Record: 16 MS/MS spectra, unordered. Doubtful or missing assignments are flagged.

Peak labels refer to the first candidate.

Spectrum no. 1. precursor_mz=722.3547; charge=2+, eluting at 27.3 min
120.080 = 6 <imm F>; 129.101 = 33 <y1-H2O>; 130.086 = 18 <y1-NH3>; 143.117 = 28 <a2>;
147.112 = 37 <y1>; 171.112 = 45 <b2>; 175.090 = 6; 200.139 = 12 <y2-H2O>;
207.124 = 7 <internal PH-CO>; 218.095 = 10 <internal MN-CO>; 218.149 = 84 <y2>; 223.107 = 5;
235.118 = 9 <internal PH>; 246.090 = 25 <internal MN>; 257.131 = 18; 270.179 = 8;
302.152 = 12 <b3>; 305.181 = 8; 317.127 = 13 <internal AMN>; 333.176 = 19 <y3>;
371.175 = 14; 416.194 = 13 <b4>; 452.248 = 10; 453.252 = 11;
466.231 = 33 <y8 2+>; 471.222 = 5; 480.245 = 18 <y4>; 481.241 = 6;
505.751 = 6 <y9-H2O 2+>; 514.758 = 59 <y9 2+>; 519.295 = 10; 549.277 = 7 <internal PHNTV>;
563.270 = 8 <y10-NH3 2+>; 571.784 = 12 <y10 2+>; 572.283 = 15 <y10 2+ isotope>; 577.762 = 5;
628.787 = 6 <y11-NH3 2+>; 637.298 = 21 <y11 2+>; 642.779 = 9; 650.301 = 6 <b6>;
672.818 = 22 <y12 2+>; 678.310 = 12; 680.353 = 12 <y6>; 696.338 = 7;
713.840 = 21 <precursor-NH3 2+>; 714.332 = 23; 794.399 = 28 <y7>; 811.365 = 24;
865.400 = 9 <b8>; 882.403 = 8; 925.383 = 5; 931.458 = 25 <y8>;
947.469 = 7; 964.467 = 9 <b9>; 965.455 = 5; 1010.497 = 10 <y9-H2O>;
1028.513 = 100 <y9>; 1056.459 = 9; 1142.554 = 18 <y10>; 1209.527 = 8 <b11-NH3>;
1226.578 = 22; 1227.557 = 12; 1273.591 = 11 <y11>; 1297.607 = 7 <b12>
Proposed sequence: VAMNPHNTVFDAK, probability 99%
PTMs: none | Formula: C63H98N18O19S | Bonds covered: 12 of 12 | Protein match: Heat shock protein hsp-1 (hsp-1, P09446) | Peptide ends: one end was not made by the enzyme

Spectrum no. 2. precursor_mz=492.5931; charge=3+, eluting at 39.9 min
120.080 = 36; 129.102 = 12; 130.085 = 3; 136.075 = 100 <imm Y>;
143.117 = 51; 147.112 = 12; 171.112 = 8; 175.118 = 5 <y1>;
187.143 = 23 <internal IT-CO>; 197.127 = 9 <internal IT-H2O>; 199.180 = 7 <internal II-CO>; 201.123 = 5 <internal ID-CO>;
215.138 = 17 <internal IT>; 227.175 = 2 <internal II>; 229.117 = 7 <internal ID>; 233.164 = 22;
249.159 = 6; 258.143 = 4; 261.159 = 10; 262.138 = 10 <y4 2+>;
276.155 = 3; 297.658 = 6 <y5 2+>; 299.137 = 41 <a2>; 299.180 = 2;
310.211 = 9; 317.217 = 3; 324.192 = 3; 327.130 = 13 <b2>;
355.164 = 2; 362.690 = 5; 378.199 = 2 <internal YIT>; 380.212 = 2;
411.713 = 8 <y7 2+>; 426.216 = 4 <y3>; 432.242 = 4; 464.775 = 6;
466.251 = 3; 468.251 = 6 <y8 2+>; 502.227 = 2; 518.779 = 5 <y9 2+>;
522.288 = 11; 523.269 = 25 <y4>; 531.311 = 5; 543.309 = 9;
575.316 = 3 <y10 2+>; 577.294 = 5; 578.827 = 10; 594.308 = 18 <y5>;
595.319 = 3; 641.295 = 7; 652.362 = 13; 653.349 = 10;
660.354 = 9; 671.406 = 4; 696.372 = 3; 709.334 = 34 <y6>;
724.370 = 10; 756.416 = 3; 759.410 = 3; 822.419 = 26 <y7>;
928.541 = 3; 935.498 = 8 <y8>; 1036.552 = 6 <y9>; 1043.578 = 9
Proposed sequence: YYITIIDAPGH(+57.02)R, probability 75%

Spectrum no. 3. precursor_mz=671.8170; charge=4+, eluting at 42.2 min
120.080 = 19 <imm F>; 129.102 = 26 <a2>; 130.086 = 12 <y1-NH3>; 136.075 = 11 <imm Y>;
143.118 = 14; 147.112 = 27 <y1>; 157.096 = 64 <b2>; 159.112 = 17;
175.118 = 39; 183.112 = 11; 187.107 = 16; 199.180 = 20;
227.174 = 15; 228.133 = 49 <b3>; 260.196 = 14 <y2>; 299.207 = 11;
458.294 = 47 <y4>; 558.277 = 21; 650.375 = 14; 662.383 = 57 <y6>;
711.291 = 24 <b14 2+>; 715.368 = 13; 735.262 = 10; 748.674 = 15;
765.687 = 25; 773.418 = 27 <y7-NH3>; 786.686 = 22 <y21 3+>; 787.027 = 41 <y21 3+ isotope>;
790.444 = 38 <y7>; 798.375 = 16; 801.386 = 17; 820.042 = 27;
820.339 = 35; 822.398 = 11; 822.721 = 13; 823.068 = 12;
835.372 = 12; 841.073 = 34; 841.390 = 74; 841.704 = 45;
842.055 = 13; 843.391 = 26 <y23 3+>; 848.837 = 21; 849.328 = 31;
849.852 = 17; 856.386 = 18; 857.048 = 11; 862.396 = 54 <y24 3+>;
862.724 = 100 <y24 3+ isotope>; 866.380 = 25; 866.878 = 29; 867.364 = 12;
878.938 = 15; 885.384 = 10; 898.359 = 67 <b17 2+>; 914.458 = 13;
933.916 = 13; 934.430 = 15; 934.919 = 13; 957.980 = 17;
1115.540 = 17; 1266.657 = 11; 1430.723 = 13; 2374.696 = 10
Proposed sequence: VGAVDM(+15.99)TQHQSVGGPYNVQGFPTLK plus a calcium ion in place of two protons (+37.947 Da), site not determined, probability 35%

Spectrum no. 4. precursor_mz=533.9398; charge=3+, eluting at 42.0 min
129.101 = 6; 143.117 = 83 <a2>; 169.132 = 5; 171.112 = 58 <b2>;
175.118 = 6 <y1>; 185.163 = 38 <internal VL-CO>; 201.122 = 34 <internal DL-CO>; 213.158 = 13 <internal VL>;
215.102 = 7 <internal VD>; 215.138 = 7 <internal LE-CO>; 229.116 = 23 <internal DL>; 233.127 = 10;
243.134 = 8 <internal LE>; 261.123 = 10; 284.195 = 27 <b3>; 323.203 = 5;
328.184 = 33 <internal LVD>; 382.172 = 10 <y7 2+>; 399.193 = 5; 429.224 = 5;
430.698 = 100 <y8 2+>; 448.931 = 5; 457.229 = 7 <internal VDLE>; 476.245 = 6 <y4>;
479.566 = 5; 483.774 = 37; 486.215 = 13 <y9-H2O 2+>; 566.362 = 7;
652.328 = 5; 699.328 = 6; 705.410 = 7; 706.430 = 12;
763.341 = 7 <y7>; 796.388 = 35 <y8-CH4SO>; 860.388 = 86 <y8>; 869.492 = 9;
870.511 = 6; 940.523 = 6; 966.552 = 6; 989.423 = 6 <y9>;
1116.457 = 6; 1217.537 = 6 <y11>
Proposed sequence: AVLVDLEPGT(-18.01)M(+15.99)DSVR, probability 80%

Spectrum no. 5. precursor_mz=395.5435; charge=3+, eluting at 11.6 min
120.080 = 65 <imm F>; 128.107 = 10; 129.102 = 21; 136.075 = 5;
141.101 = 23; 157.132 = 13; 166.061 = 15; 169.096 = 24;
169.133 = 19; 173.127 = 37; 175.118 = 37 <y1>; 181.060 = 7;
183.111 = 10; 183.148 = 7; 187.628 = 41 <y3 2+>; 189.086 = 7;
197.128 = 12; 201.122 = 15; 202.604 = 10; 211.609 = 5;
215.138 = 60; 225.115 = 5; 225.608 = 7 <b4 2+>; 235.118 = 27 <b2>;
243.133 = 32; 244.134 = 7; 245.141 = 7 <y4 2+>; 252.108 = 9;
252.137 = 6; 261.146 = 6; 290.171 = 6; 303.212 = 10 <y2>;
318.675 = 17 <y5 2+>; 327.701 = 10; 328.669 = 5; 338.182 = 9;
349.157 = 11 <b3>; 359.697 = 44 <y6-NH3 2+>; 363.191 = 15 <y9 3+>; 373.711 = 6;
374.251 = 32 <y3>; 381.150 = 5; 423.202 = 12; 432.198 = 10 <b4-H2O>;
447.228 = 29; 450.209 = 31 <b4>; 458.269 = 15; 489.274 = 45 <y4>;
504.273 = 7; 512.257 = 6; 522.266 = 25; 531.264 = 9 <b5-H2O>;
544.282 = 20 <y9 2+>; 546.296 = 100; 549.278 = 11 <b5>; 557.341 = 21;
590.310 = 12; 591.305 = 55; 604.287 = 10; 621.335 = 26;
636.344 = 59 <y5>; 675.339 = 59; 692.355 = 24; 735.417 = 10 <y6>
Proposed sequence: PHNTVFDAKR, probability 99%
PTMs: none | Formula: C52H81N17O15 | Bonds covered: 9 of 9 | Protein match: Heat shock protein hsp-1 (hsp-1, P09446) | Peptide ends: one end was not made by the enzyme

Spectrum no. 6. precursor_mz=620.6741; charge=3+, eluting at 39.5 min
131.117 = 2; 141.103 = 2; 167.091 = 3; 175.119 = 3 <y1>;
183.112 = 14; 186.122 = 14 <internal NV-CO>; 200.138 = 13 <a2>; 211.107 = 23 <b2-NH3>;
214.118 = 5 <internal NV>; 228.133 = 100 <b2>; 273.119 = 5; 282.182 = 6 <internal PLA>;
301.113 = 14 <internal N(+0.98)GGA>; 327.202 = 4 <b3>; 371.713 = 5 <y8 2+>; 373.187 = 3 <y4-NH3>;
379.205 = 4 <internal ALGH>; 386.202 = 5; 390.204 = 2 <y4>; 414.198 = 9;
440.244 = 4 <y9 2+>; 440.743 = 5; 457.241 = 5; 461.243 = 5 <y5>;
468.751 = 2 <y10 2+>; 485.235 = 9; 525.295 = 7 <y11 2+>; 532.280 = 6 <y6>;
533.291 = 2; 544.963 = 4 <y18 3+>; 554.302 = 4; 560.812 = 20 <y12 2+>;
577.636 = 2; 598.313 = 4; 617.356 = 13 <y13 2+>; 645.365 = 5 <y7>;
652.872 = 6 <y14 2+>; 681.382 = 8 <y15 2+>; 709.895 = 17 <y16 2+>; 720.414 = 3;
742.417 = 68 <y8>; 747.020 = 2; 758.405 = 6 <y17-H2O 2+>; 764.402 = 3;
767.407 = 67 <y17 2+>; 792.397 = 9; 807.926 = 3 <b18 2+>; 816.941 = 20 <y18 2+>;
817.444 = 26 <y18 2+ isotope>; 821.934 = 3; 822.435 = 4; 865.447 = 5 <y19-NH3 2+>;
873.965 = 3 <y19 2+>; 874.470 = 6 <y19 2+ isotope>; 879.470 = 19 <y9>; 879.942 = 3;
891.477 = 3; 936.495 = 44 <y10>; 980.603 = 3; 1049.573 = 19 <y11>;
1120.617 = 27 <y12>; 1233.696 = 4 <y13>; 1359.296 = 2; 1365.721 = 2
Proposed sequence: LNVN(+0.98)GGAIALGHPLAASGAR, probability 99%
PTMs: deamidation on N4 | Formula: C80H134N26O25 | Bonds covered: 18 of 19 | Protein match: 3-ketoacyl-CoA thiolase, mitochondrial (acaa-2, O45552)

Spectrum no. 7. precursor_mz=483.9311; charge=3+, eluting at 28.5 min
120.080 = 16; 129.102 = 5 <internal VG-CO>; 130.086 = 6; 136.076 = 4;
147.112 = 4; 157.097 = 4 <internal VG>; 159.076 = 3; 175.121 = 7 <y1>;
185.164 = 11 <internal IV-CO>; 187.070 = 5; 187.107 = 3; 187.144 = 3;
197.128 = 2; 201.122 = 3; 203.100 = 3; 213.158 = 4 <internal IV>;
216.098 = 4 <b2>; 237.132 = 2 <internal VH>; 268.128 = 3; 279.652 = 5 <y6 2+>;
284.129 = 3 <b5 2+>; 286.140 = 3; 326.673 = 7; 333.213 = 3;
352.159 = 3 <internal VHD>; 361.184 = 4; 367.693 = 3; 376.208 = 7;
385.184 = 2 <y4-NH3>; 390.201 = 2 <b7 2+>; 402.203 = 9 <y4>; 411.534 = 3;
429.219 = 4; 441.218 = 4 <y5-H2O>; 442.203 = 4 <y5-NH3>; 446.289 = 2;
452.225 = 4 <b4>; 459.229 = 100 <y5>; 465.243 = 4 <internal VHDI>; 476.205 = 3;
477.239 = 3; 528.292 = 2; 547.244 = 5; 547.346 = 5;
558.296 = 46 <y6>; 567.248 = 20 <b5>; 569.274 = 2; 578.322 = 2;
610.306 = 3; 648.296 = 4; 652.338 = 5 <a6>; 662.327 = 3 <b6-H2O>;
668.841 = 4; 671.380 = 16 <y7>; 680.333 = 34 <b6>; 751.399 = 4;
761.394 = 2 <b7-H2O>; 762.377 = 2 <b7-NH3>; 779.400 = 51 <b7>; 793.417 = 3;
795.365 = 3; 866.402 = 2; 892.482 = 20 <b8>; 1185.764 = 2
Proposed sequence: SQVHDIVLVGGST(-18.01)R, probability 55%; SQVHDIVLVGGS(-18.01)TR, probability 35%
Too few site-determining ions to place the modification firmly.
Protein match: Heat shock protein hsp-1 (hsp-1, P09446)

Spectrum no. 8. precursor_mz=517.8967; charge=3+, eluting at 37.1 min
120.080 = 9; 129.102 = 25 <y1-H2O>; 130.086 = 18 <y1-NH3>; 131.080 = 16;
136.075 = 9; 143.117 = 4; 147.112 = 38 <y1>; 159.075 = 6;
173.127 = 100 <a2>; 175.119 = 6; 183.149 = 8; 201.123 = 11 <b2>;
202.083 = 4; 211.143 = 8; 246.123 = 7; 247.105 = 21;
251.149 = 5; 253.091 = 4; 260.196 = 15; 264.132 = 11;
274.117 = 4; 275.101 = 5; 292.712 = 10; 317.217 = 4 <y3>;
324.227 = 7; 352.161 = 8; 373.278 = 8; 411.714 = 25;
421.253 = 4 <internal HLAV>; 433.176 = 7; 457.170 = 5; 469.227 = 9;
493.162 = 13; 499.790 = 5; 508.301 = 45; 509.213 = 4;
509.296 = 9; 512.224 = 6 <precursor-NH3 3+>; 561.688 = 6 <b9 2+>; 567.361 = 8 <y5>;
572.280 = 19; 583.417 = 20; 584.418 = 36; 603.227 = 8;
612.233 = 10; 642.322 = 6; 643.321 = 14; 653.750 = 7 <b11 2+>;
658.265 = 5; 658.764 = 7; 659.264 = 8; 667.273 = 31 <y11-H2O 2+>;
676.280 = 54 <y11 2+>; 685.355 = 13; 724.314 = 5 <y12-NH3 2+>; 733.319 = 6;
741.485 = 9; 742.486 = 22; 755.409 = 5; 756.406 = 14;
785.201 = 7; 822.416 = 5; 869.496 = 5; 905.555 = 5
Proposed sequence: SLSNDWEDHLAVK + a calcium ion in place of two protons (+37.947 Da) (site open), probability 90%
Protein match: Heat shock protein 90 (hsp-90, Q18688)

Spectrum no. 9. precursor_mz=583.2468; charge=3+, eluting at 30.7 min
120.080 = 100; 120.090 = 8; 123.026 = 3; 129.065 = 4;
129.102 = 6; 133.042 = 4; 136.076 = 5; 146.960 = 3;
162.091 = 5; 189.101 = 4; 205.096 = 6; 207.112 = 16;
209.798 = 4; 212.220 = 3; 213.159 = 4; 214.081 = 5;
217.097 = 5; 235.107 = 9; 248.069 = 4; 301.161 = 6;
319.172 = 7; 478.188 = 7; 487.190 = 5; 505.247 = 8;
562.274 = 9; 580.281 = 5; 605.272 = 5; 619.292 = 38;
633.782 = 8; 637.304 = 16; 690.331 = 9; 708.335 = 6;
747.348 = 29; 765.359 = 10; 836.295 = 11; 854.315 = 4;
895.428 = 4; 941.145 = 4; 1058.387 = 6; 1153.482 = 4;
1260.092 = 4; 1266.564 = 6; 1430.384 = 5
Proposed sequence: no reliable match

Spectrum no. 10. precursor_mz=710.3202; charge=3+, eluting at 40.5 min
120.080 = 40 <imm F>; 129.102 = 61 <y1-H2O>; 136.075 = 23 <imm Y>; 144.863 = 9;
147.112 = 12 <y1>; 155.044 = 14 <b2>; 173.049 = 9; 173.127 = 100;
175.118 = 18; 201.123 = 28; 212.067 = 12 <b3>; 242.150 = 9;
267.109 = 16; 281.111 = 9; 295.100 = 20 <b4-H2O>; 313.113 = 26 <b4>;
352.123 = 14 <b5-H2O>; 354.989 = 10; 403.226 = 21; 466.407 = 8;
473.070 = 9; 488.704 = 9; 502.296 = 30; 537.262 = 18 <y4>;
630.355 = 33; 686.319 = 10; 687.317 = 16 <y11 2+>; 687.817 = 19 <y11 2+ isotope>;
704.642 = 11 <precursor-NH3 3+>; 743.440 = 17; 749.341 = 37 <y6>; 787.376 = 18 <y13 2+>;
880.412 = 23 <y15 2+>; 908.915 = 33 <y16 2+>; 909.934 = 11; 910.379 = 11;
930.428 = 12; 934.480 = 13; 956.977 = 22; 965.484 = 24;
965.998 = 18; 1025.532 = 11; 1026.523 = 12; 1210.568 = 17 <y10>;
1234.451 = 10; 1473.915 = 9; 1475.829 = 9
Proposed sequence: GN(-17.03)GTGGESIYGEKFPDENFK, probability 70%

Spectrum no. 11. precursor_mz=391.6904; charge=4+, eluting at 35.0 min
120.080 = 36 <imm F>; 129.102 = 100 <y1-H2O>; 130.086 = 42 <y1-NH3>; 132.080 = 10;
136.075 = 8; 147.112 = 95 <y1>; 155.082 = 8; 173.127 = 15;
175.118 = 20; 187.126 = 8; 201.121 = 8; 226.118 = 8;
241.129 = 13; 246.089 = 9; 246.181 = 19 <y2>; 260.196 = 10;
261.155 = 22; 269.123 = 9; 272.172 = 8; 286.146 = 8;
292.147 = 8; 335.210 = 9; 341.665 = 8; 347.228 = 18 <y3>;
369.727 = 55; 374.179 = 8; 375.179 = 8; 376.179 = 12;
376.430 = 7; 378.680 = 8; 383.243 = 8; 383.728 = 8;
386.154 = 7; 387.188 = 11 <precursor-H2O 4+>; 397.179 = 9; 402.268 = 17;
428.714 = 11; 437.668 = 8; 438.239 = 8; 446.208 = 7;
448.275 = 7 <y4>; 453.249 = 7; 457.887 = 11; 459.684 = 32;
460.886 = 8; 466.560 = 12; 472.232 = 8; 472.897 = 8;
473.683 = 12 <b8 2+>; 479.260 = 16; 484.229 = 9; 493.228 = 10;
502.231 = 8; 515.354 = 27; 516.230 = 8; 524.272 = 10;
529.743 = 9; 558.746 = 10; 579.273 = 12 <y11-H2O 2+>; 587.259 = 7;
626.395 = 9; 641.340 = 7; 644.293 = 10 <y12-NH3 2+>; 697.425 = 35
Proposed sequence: MKETAEAFLGTTVK + a calcium ion in place of two protons (+37.947 Da) (site open), probability 40%

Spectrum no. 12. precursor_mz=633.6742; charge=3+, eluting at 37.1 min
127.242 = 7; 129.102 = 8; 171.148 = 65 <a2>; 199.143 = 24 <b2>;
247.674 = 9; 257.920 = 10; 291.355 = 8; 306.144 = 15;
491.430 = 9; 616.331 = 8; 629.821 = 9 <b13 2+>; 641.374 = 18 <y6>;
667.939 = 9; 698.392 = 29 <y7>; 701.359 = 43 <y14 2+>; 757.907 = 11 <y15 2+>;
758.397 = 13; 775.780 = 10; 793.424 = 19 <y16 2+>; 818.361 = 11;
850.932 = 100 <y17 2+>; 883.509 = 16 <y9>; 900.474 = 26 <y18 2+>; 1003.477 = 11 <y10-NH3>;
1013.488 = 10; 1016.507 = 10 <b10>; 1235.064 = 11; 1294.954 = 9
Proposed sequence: VVDALGNPIDGKGPIANAR and a sodium ion in place of a proton (+21.982 Da), position not fixed by the fragments, probability 40%

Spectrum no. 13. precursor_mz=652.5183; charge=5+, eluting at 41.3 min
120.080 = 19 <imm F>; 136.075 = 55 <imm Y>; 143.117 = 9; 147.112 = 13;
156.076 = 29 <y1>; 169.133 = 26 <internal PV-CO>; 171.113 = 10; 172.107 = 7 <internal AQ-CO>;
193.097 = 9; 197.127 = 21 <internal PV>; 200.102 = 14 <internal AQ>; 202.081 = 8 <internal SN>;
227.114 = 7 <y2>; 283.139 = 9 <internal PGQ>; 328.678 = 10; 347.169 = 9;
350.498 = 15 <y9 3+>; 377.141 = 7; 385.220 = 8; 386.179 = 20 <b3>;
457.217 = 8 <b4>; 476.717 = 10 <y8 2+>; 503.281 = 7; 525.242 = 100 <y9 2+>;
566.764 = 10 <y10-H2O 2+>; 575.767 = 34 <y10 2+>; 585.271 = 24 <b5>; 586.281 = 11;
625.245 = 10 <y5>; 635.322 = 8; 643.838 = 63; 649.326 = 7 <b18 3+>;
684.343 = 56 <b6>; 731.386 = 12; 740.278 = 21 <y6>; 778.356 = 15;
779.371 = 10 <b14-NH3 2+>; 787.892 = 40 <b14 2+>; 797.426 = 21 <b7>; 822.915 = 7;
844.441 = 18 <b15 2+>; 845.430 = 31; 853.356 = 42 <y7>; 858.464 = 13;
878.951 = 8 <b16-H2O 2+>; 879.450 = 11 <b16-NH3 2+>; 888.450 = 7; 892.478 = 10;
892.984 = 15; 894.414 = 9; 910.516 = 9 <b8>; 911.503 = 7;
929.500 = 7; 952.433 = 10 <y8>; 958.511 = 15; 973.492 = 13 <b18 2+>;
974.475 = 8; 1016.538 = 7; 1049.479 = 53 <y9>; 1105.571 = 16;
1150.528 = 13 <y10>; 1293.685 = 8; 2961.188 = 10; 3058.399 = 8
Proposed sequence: TFHAQVIIMNHPGQISNGYTPVLDC(+57.02)HTAH, probability 99%
PTMs: carbamidomethylation on C25 | Formula: C143H216N42O42S2 | Bonds covered: 17 of 28 | Protein match: Elongation factor 1-alpha (eef-1A.1, P53013) | Peptide ends: one end was not made by the enzyme

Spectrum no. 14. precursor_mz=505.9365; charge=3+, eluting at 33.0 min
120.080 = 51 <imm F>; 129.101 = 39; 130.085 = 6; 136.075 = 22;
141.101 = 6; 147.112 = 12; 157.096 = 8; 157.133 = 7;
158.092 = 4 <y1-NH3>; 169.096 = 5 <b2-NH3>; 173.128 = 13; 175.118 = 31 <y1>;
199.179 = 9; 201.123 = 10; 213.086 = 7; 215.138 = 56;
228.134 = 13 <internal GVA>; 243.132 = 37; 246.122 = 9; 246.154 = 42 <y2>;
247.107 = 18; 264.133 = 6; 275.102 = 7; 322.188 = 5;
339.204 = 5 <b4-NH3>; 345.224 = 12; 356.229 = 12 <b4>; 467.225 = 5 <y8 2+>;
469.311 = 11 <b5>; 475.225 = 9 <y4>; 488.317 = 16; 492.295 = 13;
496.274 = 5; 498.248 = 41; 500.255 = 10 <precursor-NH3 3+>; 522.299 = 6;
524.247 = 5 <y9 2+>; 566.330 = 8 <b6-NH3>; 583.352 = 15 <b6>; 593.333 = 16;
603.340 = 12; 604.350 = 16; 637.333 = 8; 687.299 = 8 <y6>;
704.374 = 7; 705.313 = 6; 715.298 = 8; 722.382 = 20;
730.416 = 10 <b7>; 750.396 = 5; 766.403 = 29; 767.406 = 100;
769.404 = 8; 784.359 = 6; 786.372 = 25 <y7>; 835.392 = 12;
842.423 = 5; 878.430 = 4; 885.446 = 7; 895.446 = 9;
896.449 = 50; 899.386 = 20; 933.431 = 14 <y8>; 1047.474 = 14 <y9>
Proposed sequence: KGVAINFVT(-18.01)ENDAR, probability 55%; KGVAINFVTE(-18.01)NDAR, probability 25%
Too few site-determining ions to place the modification firmly.

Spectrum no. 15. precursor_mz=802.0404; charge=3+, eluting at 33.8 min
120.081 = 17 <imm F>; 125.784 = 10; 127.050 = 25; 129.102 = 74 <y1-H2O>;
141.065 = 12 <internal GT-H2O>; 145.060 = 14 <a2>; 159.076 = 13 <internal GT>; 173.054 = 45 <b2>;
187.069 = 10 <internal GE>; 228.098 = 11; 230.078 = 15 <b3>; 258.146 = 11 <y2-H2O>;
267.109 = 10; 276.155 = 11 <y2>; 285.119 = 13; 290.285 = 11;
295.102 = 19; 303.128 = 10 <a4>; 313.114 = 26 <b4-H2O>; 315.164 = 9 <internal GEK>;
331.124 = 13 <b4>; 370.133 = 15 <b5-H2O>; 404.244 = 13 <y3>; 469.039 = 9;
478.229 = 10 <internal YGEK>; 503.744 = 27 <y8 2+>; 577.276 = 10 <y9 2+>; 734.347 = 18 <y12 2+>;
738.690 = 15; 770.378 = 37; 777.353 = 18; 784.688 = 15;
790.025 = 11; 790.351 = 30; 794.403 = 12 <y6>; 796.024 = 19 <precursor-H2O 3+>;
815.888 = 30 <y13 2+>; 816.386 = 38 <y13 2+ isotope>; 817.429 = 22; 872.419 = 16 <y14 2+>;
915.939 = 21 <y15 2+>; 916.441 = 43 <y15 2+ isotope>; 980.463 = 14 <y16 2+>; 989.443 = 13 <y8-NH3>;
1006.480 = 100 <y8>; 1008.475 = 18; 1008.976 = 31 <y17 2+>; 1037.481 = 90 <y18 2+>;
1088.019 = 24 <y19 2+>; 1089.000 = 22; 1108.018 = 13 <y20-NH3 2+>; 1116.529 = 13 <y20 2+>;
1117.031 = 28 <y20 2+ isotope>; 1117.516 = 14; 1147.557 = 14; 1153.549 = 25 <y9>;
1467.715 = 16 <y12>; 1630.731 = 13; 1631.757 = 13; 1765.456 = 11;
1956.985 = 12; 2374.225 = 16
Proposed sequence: GN(+0.98)GTGGESIYGEKFPDENFKEK, probability 85%
PTMs: deamidation on N2 | Formula: C105H154N26O39 | Bonds covered: 14 of 21

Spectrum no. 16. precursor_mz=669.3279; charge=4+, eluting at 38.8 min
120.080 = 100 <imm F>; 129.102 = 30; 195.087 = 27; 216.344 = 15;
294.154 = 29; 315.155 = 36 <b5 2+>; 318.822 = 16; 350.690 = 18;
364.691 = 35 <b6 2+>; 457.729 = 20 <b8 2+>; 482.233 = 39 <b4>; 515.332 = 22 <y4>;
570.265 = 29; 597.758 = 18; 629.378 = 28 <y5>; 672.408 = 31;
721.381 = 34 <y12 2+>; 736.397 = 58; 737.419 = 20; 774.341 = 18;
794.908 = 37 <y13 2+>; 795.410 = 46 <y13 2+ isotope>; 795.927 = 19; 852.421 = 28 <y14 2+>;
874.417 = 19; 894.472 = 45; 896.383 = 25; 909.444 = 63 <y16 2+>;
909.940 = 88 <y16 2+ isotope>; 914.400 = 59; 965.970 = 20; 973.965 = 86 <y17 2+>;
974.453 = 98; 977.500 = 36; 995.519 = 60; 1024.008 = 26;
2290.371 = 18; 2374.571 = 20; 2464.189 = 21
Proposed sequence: KTN(+0.98)HFVEGGDFGNREDQINNLLR, probability 85%
PTMs: deamidation on N3 | Formula: C114H176N36O39 | Bonds covered: 10 of 22 | Protein match: Large ribosomal subunit protein uL30 (rpl-7, O01802)

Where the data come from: The sample comes from Caenorhabditis elegans. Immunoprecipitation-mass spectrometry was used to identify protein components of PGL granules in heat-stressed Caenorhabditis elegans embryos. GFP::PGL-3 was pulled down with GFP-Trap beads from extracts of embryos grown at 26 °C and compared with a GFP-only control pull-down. Embryo extracts incubated with GFP-Trap beads, washed, boiled in SDS buffer, SDS-PAGE and in-gel digestion; nanoLC (C18, 73-min gradient) on Orbitrap Exploris 480 with FAIMS Pro (CV -45/-65), DDA, label-free quantification. Experimental condition: material: embryos; treatment: heat stress (26 °C); extract: GFP-Trap immunoprecipitation. Enzyme: trypsin. Precursors were fragmented using HCD; instrument: Orbitrap Exploris 480.